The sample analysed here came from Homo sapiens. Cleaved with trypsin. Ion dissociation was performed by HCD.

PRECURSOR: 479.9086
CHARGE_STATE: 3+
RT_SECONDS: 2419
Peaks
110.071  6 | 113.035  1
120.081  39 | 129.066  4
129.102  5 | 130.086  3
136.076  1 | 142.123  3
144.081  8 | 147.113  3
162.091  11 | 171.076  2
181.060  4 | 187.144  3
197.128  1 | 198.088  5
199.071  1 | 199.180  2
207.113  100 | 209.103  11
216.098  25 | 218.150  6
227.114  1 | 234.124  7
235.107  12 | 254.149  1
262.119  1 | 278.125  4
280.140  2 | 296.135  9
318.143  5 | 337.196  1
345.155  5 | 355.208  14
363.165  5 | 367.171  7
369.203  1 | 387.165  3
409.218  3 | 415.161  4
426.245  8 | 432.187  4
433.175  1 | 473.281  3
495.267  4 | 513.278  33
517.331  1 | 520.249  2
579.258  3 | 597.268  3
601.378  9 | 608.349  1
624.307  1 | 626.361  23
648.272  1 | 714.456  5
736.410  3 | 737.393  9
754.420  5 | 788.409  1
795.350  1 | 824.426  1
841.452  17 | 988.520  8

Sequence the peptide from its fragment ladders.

A neutral mass of 1436.704 Da follows from the precursor at m/z 479.9086 with charge 3+.

y ions: C-terminus first, starting mass water plus a proton (19.018):
y1 147.113: +128.095 = K
y2 218.150: +71.037 = A
y3 355.208: +137.058 = H
y4 426.245: +71.037 = A
y5 513.278: +87.033 = S
y6 626.361: +113.083 = L/I
y7 754.420: +128.059 = Q
y8 841.452: +87.032 = S
y9 988.520: +147.068 = F
Taking the last y ion from MH+ leaves 449.19 = a stretch that the mass alone does not identify

In the b series, reading runs from the N-terminus and begins at a proton (1.007):
b2 235.107: +234.100 = a gap consistent with A + Y, or F + S, or H + P
b ion 597.268: +362.161 = a stretch that the mass alone does not identify

Across the two ladders, b 235.107 to the complement of y 988.520: 215.09 = a gap consistent with N + T, or Q + S

That gives (234.100 Da)(215.09 Da)FSQLSAHAK; these steps do not settle the rest. L = Leu or Ile.

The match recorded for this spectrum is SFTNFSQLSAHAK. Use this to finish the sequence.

The gap of 234.100 is SF, calculated 234.100.
The gap of 215.09 is TN, calculated 215.091.
Its calculated mass is 1436.705 Da, and the precursor gives 1436.704.

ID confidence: 99%
Ions assigned: 110.07 -> immonium H, 120.08 -> immonium F, 129.10 -> y_1-H2O, 130.09 -> y_1-NH3, 147.11 -> y_1, 198.09 -> internal TN-H2O, 207.11 -> a_2, 209.10 -> internal AH, 216.10 -> internal TN, 218.15 -> y_2, 234.12 -> internal NF-CO, 235.11 -> b_2, 262.12 -> internal NF, 278.13 -> internal SAH-H2O, 280.14 -> internal AHA, 296.14 -> internal SAH, 318.14 -> b_3-H2O, 337.20 -> y_3-H2O, 345.16 -> internal FTN-H2O, 355.21 -> y_3, 363.17 -> internal FTN, 367.17 -> internal SAHA, 369.20 -> y_7-NH3^2, 409.22 -> y_4-NH3, 426.25 -> y_4, 432.19 -> b_4-H2O, 433.18 -> b_4-NH3, 495.27 -> y_5-H2O, 513.28 -> y_5, 579.26 -> b_5-H2O, 597.27 -> b_5, 608.35 -> y_6-H2O, 626.36 -> y_6, 736.41 -> y_7-H2O, 737.39 -> y_7-NH3, 754.42 -> y_7, 824.43 -> y_8-NH3, 841.45 -> y_8, 988.52 -> y_9